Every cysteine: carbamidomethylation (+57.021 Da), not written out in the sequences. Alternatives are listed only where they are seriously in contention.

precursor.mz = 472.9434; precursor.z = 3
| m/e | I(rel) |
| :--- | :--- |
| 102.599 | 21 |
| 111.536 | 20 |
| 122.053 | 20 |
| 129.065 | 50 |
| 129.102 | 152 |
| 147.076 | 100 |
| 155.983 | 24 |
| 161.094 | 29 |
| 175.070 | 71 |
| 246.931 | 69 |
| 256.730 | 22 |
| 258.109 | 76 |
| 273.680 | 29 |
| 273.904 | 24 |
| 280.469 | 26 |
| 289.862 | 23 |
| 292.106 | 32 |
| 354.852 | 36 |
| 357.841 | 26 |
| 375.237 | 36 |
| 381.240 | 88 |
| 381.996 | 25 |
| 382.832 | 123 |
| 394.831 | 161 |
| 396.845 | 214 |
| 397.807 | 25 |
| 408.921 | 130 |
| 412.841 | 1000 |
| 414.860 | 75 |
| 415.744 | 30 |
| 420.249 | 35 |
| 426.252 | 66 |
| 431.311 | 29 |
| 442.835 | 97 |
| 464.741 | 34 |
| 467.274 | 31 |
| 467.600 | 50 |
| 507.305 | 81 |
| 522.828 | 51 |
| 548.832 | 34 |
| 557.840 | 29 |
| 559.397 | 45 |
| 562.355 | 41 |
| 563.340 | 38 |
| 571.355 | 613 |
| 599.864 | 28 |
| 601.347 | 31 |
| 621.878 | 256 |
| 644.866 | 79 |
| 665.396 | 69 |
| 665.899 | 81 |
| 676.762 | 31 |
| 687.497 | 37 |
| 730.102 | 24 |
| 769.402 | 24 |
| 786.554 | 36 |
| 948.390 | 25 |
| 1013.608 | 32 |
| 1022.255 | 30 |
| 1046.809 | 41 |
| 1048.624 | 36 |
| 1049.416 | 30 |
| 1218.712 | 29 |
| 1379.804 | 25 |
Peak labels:
  129.102 y1-H2O
  147.076 a2
  175.070 b2
  258.109 b3-H2O
  381.240 y9+++
  431.311 y3
  467.274 p-NH3+++
  522.828 y8++
  559.397 y4
  562.355 y9-H2O++
  571.355 y9++
  621.878 y10++
  665.396 y11++
  665.899 y11++ M+1
  687.497 y5
  786.554 y6
Sequences that fit:
1) SSTPEEVKKRKK, very strong
Mods: none
Calculated mass: 1415.8096 Da
Error: -0.9 ppm
Intensity explained: 36%
Backbone bonds with an ion: 8 of 11
Species: Homo sapiens
Precursor neutral mass: 1415.808 Da
Stretches of unproven order: R10-K12

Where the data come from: This sample is of Homo sapiens origin. For digestion, trypsin was used. The peptide ions were fragmented by HCD.